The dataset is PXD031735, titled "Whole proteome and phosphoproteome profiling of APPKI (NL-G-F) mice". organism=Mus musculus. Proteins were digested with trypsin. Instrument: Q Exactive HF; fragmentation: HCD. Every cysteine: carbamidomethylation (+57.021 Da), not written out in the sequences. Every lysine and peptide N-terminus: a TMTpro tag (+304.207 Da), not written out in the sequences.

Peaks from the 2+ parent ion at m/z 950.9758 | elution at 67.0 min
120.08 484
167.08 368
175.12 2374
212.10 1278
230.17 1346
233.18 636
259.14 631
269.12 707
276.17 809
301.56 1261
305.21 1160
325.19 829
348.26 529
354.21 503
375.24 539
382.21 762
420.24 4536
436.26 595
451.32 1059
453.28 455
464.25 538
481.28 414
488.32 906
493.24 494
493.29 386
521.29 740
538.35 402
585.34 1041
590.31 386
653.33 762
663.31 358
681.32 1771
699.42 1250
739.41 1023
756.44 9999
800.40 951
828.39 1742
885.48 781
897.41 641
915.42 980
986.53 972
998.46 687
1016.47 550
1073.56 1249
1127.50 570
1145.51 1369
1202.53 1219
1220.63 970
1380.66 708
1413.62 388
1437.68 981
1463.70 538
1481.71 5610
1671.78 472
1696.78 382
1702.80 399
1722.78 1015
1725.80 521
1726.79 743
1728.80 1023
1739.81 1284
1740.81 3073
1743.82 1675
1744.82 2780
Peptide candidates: {"DTCFSTEGPNLVTR": "99%"}
Chemical formula: C74[13C]7H130N20[15N]2O28S | Intensity explained: 69% | Bond coverage: 12 of 13 | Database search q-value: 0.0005 | Protein match: Albumin (Alb, P07724) | Position in protein: 589-602 | Species: Mus musculus | Measured neutral mass: 1899.937 Da | Order taken from the database: P9-N10
Fragment annotation:
120.08 484 (imm F)
167.08 368 (unassigned)
175.12 2374 (y1)
212.10 1278 (int PN)
230.17 1346 (unassigned)
233.18 636 (unassigned)
259.14 631 (y2-17)
269.12 707 (int GPN)
276.17 809 (y2)
301.56 1261 (unassigned)
305.21 1160 (tag ion)
325.19 829 (int PNL)
348.26 529 (unassigned)
354.21 503 (unassigned)
375.24 539 (y3)
382.21 762 (int GPNL)
420.24 4536 (b1)
436.26 595 (unassigned)
451.32 1059 (unassigned)
453.28 455 (unassigned)
464.25 538 (unassigned)
481.28 414 (unassigned)
488.32 906 (y4)
493.24 494 (unassigned)
493.29 386 (a2)
521.29 740 (b2)
538.35 402 (unassigned)
585.34 1041 (y5-17)
590.31 386 (unassigned)
653.33 762 (a3)
663.31 358 (b3-18)
681.32 1771 (b3)
699.42 1250 (y6)
739.41 1023 (y7-17)
756.44 9999 (y7)
800.40 951 (a4)
828.39 1742 (b4)
885.48 781 (y8)
897.41 641 (b5-18)
915.42 980 (b5)
986.53 972 (y9)
998.46 687 (b6-18)
1016.47 550 (b6)
1073.56 1249 (y10)
1127.50 570 (b7-18)
1145.51 1369 (b7)
1202.53 1219 (b8)
1220.63 970 (y11)
1380.66 708 (y12)
1413.62 388 (b10)
1437.68 981 (unassigned)
1463.70 538 (y13-18)
1481.71 5610 (y13)
1671.78 472 (unassigned)
1696.78 382 (unassigned)
1702.80 399 (unassigned)
1722.78 1015 (unassigned)
1725.80 521 (unassigned)
1726.79 743 (unassigned)
1728.80 1023 (unassigned)
1739.81 1284 (unassigned)
1740.81 3073 (unassigned)
1743.82 1675 (unassigned)
1744.82 2780 (unassigned)